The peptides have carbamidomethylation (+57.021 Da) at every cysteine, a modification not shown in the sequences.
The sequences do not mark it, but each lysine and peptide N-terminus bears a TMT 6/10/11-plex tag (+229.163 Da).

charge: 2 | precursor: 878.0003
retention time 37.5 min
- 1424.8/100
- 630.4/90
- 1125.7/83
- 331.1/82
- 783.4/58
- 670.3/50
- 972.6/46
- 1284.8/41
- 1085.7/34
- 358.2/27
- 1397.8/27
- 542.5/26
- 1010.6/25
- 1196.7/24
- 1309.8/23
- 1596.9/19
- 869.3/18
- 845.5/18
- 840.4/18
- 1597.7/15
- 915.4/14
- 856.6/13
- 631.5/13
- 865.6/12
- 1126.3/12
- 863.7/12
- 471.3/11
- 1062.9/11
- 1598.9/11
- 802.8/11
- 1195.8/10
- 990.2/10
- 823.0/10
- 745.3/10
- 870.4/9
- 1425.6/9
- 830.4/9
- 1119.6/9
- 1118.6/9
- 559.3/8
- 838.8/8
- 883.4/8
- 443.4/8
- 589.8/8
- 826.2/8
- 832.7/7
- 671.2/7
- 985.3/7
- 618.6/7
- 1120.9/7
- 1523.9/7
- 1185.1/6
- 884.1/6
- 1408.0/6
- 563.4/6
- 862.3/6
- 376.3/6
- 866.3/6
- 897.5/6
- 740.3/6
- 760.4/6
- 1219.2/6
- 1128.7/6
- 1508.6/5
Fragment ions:
ion	m/z
y3 +VGR	331.1
y5 +LD	559.3
y6 +A	630.4
y7 +D	745.3
y9 +GL	915.4
y10 +G	972.6
y11 +L	1085.7
y13 +AQ	1284.8
y14 +L	1397.8
b1 +Q	358.2
b2 +L	471.3
b3 +A	542.5
b4 +Q	670.3
b5 +L	783.4
b6 +G	840.4
b8 +GL	1010.6
b9 +D	1125.7
b10 +A	1196.7
b11 +L	1309.8
b12 +D	1424.8
b13 +V	1523.9
a2	443.4
precursor-18^2	869.3
y6 M+1	631.5
b4 M+1	671.2
Candidate peptides: {"QLAQLGGLDALDVGR": 0.99}
Chemical formula: C73[13C]4H132N21[15N]O24 | Calculated mass: 1753.9889 Da | Error: -1.6 ppm | Intensity explained: 71% | Protein: ADP-ribosylhydrolase ARH1 (ADPRH, P54922) | Position in protein: 36-50

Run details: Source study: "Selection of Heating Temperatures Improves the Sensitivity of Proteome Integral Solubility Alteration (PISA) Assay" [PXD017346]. Species: Homo sapiens. Recorded for this sample: material: cell line lysate. The proteins underwent trypsin digestion. The measurements used Orbitrap Fusion as the mass spectrometer and CID for fragmentation. Fragments were measured at unit resolution, so match them within 0.5 m/z.